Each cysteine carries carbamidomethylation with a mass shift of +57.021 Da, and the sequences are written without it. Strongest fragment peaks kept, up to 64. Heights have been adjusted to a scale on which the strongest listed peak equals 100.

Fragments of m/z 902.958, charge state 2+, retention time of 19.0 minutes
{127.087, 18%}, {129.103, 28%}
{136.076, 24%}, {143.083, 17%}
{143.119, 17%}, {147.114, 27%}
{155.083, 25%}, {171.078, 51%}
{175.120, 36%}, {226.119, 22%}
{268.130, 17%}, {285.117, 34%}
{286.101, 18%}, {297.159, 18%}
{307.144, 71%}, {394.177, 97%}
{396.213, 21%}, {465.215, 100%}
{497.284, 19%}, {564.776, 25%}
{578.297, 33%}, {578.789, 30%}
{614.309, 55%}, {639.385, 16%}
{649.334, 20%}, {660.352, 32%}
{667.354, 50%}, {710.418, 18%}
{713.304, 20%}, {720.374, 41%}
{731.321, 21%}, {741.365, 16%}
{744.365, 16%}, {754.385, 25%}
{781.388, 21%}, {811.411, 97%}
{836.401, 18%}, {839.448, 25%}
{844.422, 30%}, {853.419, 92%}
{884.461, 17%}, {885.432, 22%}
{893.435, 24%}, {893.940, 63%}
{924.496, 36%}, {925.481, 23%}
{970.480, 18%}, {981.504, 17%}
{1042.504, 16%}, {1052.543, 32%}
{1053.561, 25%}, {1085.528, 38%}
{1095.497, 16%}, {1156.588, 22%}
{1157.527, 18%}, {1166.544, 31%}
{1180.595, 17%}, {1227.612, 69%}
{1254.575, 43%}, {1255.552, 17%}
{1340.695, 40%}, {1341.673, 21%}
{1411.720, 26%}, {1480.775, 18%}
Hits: {"VPQATK(me)AEMDAAIASCK": "80%", "something unlisted": "20%"}
Interpreted peaks: y1-H2O 129.103; AA internal 143.083; y1 147.114; PQ internal 226.119; PQA internal 297.159; y2 307.144; y3 394.177; y4 465.215; y5 578.297; b11^2+ 578.789; b12^2+ 614.309; b6 639.385; y6 649.334; b7 710.418; y7 720.374; b15-NH3^2+ 741.365; y16-H2O^2+ 844.422; y16^2+ 853.419; precursor-H2O^2+ 893.940; b10 1085.528; y10 1095.497; b11 1156.588; b12 1227.612; b13 1340.695; b14 1411.720

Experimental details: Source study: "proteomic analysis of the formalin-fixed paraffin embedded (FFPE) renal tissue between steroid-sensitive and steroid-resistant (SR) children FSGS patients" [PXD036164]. Source species: Homo sapiens. Recorded for this sample: material: kidney biopsy, formalin-fixed paraffin-embedded; clinical group: focal segmental glomerulosclerosis (children). Protein digestion was performed with trypsin. Tandem mass spectra were obtained on Q Exactive HF by means of HCD fragmentation.